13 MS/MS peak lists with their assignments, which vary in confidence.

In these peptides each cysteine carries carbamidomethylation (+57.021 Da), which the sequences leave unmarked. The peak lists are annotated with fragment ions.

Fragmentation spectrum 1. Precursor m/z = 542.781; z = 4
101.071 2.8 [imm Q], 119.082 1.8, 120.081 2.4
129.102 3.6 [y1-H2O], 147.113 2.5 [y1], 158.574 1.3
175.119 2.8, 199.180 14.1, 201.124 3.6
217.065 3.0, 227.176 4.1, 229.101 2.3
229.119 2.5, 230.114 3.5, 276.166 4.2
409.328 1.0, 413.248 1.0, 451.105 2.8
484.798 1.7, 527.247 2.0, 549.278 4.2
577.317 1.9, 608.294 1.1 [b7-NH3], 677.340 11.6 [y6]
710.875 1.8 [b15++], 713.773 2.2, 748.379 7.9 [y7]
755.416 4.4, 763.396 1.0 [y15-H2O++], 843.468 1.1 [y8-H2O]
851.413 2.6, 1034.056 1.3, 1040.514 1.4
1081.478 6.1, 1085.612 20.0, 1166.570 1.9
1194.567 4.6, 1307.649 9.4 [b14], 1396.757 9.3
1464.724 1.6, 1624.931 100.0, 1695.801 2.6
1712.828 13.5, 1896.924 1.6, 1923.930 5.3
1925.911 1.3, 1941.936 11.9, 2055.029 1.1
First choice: KAEAAPGPMSQAAPLASDSLQK (0.60); or another sequence or form (0.40)

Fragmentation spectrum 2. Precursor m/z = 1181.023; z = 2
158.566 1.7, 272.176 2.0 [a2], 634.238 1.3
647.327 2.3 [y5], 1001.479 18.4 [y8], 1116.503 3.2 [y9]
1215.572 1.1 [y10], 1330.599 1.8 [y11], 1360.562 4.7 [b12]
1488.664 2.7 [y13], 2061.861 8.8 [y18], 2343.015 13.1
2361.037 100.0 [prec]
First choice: WISENQDSADVDPQEHSFTR (0.90)

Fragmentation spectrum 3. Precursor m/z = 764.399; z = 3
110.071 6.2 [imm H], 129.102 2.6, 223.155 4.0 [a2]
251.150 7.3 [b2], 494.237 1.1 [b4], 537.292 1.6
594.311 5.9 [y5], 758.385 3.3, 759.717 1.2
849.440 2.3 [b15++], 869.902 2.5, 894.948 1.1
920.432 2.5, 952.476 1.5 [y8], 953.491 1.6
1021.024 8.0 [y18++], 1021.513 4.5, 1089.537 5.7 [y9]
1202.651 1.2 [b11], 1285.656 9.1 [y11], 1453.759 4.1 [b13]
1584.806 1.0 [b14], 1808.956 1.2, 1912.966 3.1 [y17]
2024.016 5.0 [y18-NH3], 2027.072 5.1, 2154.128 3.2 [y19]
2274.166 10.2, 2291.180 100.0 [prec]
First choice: HLQDINIATPVHNMLPGHQR (0.99)

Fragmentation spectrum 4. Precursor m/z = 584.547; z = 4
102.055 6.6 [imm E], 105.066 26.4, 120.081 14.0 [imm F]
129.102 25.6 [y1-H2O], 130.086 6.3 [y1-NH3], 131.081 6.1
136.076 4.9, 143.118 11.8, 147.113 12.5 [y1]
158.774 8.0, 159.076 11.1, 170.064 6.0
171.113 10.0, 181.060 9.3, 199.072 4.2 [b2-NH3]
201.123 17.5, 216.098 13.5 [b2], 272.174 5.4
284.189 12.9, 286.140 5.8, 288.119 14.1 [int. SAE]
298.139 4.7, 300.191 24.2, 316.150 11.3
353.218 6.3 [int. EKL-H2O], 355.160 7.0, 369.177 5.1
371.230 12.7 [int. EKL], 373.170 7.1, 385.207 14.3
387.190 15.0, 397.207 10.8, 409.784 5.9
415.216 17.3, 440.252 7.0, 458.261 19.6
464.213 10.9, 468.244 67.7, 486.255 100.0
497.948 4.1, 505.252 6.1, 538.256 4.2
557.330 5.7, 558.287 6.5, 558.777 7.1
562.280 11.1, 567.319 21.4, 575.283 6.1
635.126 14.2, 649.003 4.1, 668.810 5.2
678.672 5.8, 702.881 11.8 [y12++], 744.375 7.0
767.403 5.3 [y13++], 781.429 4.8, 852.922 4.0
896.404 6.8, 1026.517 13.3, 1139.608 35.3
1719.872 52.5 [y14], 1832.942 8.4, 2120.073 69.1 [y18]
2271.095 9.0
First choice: SQSAEIWEKLNFGNKDQNVK (0.90)

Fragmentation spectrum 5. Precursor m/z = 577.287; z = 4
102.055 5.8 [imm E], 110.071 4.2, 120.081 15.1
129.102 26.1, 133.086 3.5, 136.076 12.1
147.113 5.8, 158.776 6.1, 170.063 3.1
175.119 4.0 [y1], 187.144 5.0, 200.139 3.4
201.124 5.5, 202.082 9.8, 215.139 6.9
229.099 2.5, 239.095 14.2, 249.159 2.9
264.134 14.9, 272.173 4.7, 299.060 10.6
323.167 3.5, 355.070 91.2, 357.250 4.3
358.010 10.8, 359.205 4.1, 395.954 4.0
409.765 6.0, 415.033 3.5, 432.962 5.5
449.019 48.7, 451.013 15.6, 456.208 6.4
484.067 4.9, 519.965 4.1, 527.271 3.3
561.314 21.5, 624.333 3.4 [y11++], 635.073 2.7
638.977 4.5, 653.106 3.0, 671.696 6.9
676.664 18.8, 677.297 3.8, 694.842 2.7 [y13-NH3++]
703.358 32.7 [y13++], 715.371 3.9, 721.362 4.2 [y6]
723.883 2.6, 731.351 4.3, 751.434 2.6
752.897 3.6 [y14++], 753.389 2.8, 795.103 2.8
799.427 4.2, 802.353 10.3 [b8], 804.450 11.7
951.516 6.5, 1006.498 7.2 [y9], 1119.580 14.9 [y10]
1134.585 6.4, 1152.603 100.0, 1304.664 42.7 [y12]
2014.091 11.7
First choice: GDKDGSLEVTGQLGEVMKESAR (0.90)

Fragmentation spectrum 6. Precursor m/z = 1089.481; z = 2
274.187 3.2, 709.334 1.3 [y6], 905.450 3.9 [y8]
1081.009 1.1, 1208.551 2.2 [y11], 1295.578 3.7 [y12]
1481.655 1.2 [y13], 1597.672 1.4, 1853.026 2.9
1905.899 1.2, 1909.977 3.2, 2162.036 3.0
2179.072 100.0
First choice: AENGPIDWSGDMPVSCSLSR (0.90)

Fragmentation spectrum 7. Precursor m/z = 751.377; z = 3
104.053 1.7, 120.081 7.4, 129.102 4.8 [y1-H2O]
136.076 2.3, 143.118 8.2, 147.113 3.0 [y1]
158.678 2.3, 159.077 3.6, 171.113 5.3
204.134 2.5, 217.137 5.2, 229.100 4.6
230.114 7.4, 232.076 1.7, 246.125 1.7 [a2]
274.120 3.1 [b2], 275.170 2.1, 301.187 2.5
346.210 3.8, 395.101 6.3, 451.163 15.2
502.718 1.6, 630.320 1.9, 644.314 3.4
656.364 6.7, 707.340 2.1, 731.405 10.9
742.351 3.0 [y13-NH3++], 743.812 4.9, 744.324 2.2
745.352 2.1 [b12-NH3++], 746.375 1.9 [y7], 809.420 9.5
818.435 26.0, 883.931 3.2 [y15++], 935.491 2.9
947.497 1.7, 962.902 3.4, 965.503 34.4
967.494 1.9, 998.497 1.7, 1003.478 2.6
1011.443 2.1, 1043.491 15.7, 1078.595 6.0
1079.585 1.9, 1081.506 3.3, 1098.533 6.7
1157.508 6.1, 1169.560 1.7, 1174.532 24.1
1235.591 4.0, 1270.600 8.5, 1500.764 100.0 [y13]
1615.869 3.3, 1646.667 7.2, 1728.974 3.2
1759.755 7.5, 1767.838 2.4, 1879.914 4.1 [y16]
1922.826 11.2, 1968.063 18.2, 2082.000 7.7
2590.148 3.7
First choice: SWVLHECLERVPENVDAAK (0.90)

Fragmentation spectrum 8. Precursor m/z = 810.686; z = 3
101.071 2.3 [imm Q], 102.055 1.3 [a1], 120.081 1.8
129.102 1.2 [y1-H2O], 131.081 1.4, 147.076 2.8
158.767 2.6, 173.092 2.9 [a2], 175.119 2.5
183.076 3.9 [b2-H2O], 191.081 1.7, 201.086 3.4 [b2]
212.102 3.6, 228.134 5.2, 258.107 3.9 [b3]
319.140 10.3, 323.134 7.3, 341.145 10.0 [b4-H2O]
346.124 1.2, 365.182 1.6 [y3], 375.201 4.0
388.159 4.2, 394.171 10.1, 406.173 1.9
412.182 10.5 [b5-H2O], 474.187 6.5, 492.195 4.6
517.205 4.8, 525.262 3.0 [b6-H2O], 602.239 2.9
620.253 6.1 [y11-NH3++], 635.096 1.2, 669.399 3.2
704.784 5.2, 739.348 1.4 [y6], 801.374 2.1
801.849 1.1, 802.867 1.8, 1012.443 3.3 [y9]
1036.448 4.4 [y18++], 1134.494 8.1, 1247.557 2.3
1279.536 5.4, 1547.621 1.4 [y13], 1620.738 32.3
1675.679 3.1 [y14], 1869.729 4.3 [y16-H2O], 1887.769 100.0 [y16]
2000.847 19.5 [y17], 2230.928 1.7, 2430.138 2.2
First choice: EAGTALPDQYQEDASDMKDMSK (0.90)

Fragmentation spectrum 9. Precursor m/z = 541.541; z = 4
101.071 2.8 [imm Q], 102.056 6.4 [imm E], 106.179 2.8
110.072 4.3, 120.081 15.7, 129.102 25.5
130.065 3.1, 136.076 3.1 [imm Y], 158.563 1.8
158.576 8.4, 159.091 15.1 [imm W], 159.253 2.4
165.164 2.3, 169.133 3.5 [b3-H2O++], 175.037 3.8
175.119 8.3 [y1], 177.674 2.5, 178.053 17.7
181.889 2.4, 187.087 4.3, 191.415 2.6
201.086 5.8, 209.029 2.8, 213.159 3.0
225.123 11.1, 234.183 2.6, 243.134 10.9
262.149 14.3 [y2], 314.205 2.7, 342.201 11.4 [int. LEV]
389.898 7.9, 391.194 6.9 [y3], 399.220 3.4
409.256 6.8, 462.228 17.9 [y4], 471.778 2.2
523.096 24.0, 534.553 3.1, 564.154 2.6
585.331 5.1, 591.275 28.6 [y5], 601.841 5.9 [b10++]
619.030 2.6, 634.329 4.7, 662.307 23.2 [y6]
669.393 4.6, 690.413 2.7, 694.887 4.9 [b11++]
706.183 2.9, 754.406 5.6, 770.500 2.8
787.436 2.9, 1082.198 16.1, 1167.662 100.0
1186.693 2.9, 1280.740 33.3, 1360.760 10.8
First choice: LKLEVQKYEAWLAEAESR (0.90)

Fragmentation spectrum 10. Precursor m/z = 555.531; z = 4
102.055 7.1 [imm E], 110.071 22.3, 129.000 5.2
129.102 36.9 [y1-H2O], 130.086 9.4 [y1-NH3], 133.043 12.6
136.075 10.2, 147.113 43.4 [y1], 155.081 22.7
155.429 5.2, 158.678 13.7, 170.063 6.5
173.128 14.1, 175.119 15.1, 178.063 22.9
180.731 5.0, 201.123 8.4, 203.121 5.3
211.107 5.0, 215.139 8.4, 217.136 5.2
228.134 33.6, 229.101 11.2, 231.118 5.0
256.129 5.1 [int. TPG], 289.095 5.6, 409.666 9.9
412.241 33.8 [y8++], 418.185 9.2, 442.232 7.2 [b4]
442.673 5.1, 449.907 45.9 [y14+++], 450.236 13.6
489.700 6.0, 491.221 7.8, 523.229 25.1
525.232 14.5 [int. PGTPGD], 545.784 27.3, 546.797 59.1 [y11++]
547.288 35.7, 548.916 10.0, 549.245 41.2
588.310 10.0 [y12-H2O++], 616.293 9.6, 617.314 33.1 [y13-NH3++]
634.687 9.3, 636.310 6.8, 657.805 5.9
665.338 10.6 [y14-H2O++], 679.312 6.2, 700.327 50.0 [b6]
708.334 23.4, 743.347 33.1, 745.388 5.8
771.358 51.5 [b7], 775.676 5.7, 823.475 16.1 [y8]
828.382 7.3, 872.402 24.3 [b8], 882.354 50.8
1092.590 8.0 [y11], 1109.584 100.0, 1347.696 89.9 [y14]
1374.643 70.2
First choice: RGLDEEATPGTPGDPARPPASK (0.90)

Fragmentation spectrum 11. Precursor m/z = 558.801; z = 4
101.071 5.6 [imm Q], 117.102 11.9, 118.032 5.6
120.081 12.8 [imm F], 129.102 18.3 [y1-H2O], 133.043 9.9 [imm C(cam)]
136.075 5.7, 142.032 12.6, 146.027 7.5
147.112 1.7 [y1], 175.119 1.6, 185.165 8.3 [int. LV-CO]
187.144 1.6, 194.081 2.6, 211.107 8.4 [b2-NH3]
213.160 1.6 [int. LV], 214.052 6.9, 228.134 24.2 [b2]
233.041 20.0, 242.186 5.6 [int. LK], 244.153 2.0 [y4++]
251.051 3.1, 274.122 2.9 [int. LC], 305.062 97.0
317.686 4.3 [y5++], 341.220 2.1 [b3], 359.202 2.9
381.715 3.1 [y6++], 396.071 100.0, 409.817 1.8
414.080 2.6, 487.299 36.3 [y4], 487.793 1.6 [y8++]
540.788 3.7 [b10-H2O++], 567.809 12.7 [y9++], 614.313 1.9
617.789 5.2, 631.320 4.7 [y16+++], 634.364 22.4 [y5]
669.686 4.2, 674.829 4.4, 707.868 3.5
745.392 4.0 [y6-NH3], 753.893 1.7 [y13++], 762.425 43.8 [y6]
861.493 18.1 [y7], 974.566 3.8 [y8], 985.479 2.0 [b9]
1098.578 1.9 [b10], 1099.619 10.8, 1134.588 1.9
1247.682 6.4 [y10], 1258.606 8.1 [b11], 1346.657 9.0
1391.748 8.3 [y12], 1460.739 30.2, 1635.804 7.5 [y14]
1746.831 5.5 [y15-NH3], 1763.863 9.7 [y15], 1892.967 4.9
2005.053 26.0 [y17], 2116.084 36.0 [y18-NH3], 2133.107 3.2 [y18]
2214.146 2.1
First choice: VQLKQEDGSLCLVQFPSRK (0.99)

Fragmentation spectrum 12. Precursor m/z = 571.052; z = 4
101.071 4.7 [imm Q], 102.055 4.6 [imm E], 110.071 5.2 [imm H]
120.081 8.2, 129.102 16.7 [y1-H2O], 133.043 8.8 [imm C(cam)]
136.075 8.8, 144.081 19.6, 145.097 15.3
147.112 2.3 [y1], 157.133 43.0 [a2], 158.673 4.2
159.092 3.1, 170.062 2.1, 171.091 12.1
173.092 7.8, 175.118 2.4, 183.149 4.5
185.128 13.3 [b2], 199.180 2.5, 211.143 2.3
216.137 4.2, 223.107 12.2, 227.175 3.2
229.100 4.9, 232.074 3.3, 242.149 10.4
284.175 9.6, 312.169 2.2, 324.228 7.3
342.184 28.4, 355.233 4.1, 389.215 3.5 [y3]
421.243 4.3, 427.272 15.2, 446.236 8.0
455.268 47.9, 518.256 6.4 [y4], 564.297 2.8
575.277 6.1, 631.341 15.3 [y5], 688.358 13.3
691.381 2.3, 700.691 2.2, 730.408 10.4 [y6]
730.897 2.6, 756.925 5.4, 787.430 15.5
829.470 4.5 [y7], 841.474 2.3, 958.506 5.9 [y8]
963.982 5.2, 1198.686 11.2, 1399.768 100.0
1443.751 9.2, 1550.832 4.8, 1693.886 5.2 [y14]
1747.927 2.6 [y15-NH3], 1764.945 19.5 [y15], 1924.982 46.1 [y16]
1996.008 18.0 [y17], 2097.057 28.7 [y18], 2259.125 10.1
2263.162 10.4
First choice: AITACAELHDLKEVVLENQK (0.99)

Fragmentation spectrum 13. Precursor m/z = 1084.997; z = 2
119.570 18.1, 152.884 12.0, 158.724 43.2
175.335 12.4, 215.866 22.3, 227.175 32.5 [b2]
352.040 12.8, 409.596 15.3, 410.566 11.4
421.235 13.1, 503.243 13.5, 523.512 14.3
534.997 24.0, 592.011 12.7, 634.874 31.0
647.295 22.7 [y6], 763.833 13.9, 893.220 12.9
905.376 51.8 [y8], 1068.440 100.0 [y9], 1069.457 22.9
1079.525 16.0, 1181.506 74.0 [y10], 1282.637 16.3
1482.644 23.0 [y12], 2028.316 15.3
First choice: LLTETEDWLYEEGEDQAK (0.90)

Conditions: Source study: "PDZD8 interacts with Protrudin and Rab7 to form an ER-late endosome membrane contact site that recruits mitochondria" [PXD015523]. The sample analysed here came from Homo sapiens. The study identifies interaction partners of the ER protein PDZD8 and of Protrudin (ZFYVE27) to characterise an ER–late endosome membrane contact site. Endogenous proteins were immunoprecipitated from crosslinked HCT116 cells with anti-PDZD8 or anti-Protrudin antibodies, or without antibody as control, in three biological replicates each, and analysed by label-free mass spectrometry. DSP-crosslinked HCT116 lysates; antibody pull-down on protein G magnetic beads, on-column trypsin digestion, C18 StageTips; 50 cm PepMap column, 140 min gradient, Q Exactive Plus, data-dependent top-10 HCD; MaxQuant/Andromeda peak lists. Peptides were generated by digestion with trypsin. Acquisition instrument: Q Exactive Plus. Multiply charged fragments may be listed at their singly charged m/z, since the data were charge-deconvoluted.